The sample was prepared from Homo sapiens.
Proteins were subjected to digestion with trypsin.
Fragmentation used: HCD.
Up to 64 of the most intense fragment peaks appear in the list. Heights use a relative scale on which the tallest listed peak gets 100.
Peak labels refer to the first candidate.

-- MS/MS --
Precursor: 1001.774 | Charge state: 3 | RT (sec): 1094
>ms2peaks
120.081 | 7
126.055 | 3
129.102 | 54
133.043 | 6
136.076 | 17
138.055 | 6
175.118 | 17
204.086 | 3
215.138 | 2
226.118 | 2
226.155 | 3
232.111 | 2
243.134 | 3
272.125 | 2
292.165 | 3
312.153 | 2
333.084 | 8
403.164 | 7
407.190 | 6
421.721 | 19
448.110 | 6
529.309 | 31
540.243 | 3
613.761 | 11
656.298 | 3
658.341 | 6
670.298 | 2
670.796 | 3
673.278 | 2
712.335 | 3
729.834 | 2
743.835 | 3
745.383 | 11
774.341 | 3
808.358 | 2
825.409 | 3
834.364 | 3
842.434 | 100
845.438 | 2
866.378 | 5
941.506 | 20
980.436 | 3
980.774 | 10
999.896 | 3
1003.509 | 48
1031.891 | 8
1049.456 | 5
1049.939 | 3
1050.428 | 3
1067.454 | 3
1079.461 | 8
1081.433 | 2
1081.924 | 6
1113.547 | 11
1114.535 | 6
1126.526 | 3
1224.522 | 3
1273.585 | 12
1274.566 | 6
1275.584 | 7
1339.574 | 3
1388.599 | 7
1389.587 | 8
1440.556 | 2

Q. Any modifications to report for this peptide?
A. Yes, it bears oxidation on M10 and carbamidomethylation on C15.

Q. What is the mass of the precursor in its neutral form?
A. 3002.300 Da, found by subtracting 1.00728 from the m/z and multiplying the difference by 3.

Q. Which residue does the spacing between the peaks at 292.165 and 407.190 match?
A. A gap of 115.025 fits aspartate (D), residue mass 115.027.

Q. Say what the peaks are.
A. 175.118 is y1 +R; 529.309 is y4 +PKE; 658.341 is y5 +E; 745.383 is y6 +S; 842.434 is y7 +P; 421.721 is y7^2; 941.506 is y8 +V; 1113.547 is y10 +GD; 1273.585 is y11 +C[+57.0215]; 1388.599 is y12 +D; 866.378 is y22^3; 292.165 is b2 +YK; 407.190 is b3 +D; 1079.461 is b9; 540.243 is b9^2; 613.761 is b10^2 +M[+15.9949]; 1339.574 is b11 +I; 670.298 is b11^2; 743.835 is b12^2 +F; 808.358 is b13^2 +E; 1031.891 is b17^2; 1081.433 is b18^2 +V; 825.409 is y7-17; 980.436 is precursor-64^3; 226.155 is int PK; 272.125 is int GDV; 312.153 is int DVP; 333.084 is int DC[+57.0215]G; 448.110 is int DC[+57.0215]GD; 120.081 is immonium F; 133.043 is immonium C(cam); 136.076 is immonium Y; 670.796 is b11^2 iso1; 980.774 is precursor-64^3 iso1

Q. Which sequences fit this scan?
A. YKDSAQRDDM[+15.9949]IFEDC[+57.0215]GDVPSEPKER
Probability correct: 98%